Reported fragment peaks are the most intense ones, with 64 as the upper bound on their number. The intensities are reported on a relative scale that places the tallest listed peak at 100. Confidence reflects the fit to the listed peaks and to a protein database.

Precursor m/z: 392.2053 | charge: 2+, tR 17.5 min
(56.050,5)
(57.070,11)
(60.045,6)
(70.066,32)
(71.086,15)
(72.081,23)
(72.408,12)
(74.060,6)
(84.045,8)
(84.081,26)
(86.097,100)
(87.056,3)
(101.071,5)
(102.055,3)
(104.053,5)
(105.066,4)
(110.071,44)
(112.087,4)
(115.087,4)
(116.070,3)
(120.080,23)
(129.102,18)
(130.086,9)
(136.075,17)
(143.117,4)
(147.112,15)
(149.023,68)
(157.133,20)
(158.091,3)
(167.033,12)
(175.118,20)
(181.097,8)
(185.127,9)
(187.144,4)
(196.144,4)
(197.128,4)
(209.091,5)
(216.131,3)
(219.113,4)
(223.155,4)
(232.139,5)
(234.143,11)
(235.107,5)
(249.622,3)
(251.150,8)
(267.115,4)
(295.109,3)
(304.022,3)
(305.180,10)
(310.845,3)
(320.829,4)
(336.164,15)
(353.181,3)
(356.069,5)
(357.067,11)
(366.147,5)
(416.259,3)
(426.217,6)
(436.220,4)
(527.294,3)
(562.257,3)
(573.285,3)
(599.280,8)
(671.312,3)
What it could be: {"LAYMASK": "99%"}
Modified residues: none; Explained intensity: 38%; Protein match: 2-isopropylmalate synthase (leuA, A0A0K2G8K3); Protein positions: 498-504; Species: Nitrospira moscoviensis; Observed mass: 782.396 Da
Fragment assignments: 60.045 is Imm-S, 84.081 is Imm-K-NH3, 86.097 is Imm-L/I, 104.053 is Imm-M, 129.102 is y_1-H2O+, 130.086 is y_1-NH3+, 136.075 is Imm-Y, 147.112 is y_1+, 157.133 is a_2+, 185.127 is b_2+, 216.131 is y_2-H2O+, 234.143 is y_2+, 305.180 is y_3+, 366.147 is internal AYM, 436.220 is y_4+, 599.280 is y_5+

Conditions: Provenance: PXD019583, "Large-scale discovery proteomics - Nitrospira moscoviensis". Organism of origin: Nitrospira moscoviensis. Recorded for this sample: run type: fraction series; strain: M-1; genome: NZ_CP011801.1; material: cells; medium: NOB mineral salts medium with nitrite; setting: membrane bioreactor, steady state; extract: soluble protein fraction, high pH reversed-phase fractionated; fraction: high pH fraction 3. The proteins were cleaved with trypsin. The data come from Q Exactive.